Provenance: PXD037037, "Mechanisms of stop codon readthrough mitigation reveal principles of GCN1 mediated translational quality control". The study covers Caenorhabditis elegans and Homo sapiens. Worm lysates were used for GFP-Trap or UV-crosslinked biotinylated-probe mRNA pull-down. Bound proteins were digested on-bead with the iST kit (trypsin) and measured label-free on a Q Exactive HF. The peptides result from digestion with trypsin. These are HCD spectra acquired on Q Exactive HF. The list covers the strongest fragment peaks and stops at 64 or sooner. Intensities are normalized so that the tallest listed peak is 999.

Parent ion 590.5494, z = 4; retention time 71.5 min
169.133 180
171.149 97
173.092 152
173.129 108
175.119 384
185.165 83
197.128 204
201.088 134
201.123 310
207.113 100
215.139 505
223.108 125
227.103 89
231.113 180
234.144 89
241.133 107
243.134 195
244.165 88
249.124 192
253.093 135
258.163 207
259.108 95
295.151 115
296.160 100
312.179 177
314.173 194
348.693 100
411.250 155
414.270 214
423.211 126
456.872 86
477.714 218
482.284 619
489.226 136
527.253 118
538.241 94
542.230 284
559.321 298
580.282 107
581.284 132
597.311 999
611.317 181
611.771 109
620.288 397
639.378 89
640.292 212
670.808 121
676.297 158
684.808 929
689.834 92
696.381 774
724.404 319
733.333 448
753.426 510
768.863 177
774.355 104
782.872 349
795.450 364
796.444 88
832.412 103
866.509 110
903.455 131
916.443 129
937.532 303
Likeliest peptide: WVHDQHLHADEPVVVDAVHR (confidence 99%)
Chemical formula: C105H155N33O30 | Precursor mass error: +2.9 ppm | Cleavages seen: 14 of 19 | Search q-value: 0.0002 | Protein: NADH dehydrogenase [ubiquinone] 1 beta subcomplex subunit 6 (ndub-6, Q23597) | Residues: 68-87 | Taxon: Caenorhabditis elegans | Order taken from the database: W1-H3, Q5-L7, A9-D10
Identified fragments:
169.133 180 internal-PV-CO
171.149 97 unassigned
173.092 152 unassigned
173.129 108 unassigned
175.119 384 y1
185.165 83 unassigned
197.128 204 internal-PV
201.088 134 unassigned
201.123 310 unassigned
207.113 100 unassigned
215.139 505 unassigned
223.108 125 unassigned
227.103 89 internal-EP
231.113 180 unassigned
234.144 89 unassigned
241.133 107 unassigned
243.134 195 unassigned
244.165 88 unassigned
249.124 192 unassigned
253.093 135 internal-HD
258.163 207 a2
259.108 95 unassigned
295.151 115 y2-NH3
296.160 100 unassigned
312.179 177 y2
314.173 194 internal-VVD
348.693 100 y6++
411.250 155 y3
414.270 214 unassigned
423.211 126 b3
456.872 86 b11+++
477.714 218 unassigned
482.284 619 y4
489.226 136 b12+++
527.253 118 b8++
538.241 94 b4
542.230 284 unassigned
559.321 298 unassigned
580.282 107 y5-NH3
581.284 132 unassigned
597.311 999 y5
611.317 181 unassigned
611.771 109 b10-NH3++
620.288 397 b10++
639.378 89 unassigned
640.292 212 unassigned
670.808 121 unassigned
676.297 158 b11-NH3++
684.808 929 b11++
689.834 92 unassigned
696.381 774 y6
724.404 319 unassigned
733.333 448 b12++
753.426 510 unassigned
768.863 177 unassigned
774.355 104 b13-NH3++
782.872 349 b13++
795.450 364 y7
796.444 88 unassigned
832.412 103 b14++
866.509 110 unassigned
903.455 131 unassigned
916.443 129 b7
937.532 303 unassigned